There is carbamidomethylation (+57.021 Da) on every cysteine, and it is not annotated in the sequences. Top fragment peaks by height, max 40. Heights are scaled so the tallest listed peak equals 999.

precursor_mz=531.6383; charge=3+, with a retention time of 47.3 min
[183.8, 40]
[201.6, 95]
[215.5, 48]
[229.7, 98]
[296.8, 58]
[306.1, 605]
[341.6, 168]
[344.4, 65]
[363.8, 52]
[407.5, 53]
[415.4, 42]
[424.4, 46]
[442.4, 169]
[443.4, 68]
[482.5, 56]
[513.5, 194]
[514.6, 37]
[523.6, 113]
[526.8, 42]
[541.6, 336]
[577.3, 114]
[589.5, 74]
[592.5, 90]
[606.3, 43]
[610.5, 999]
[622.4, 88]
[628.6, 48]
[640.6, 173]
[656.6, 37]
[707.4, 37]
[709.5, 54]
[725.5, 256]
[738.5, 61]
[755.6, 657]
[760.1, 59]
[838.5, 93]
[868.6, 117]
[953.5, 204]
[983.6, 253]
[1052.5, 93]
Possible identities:
1. KLVTVVDLDPATHGK [0.99]
Molecular formula: C71H121N19O22; Intensity explained: 81%; Bonds covered: 6 of 14; From protein: Complement C3 (C3, A0ABM5FQH8); Protein's organism: Pogona vitticeps
Peak identities:
m/z 306.1: y6++
m/z 341.6: b3 or y3
m/z 442.4: y4 or b4
m/z 513.5: y5
m/z 514.6: y5 M+1
m/z 523.6: b5-H2O
m/z 526.8: y10++
m/z 541.6: b5
m/z 592.5: y6-H2O
m/z 610.5: y6
m/z 622.4: b6-H2O
m/z 640.6: b6
m/z 707.4: y7-H2O
m/z 725.5: y7
m/z 738.5: b7-NH3
m/z 755.6: b7
m/z 838.5: y8
m/z 868.6: b8
m/z 953.5: y9
m/z 983.6: b9
m/z 1052.5: y10

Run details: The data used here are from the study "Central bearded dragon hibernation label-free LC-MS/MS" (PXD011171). The sample was taken from Pogona vitticeps. Digestion of the proteins employed trypsin. Acquisition was done on Orbitrap Fusion Lumos. Expect fragment mass errors of up to 0.5 m/z.